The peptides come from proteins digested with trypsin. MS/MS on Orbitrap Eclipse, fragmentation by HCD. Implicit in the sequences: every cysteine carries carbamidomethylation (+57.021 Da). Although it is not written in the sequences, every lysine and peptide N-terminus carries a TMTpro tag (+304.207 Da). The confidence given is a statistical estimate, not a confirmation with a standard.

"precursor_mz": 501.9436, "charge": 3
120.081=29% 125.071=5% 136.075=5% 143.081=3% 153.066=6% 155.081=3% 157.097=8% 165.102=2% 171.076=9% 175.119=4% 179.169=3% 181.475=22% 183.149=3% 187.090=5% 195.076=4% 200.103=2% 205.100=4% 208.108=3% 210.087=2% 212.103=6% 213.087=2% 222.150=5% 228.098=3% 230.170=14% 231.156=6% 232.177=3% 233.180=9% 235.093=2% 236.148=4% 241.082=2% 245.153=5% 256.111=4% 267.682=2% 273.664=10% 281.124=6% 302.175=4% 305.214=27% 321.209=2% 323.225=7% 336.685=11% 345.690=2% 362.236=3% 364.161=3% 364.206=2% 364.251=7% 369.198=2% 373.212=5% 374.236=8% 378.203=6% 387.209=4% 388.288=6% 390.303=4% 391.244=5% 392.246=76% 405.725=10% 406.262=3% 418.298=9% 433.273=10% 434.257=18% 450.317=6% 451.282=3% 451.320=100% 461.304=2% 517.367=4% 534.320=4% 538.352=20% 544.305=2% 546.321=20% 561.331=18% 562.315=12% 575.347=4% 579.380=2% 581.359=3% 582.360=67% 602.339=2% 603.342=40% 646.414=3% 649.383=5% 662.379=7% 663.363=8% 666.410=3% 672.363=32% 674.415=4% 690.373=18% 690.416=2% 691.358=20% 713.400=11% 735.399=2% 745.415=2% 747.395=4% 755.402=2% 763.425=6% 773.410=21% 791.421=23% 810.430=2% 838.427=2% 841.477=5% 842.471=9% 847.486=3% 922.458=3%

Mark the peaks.
internal PG 155.081
internal PGG 212.103
cleaved tag 305.214
a_1 364.251
b_1 392.246
y_1 451.320
a_2 461.304
b_3 546.321
a_4 575.347
y_2 582.360
b_4 603.342
a_5 662.379
b_5-H2O 672.363
b_5 690.373
y_3 713.400
a_6 763.425
b_6-H2O 773.410
b_6 791.421
b_7 922.458

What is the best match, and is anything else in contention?
SPGGSTMMK (confident, 99%)

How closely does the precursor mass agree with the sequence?
The error is +0.5 ppm, given a calculated m/z of 501.9433.

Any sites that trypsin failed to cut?
No missed cleavages.

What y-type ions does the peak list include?
y1, y2 and y3.

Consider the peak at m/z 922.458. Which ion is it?
You are looking at b_7 at m/z 922.458, which corresponds to the first 7 residues (SPGGSTM), charge 1+.